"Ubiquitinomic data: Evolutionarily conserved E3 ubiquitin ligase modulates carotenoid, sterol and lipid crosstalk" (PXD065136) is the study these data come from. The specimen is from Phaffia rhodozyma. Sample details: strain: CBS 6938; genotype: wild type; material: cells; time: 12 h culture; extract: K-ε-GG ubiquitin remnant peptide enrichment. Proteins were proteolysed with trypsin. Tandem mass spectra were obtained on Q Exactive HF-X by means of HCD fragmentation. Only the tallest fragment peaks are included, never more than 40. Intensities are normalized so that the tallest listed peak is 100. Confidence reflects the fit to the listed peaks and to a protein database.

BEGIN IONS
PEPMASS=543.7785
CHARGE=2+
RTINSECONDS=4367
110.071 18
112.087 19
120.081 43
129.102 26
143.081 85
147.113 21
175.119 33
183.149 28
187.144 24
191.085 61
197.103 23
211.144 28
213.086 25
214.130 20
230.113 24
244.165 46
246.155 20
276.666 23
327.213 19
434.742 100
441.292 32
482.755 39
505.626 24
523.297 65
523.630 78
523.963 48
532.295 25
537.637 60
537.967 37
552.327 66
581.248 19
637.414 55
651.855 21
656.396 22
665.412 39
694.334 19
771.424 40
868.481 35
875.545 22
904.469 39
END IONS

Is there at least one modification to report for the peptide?
Negative.

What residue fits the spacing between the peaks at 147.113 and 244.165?
gap=97.052; residue=proline (P); residue mass=97.053

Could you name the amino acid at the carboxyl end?
It is lysine (K).

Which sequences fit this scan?
- SMPDLDALPK (confidence 0.99)

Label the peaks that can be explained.
mz,ion
129.102,y_1-H2O
147.113,y_1
191.085,a_2
244.165,y_2
434.742,y_8(2+)
656.396,y_6
771.424,y_7
868.481,y_8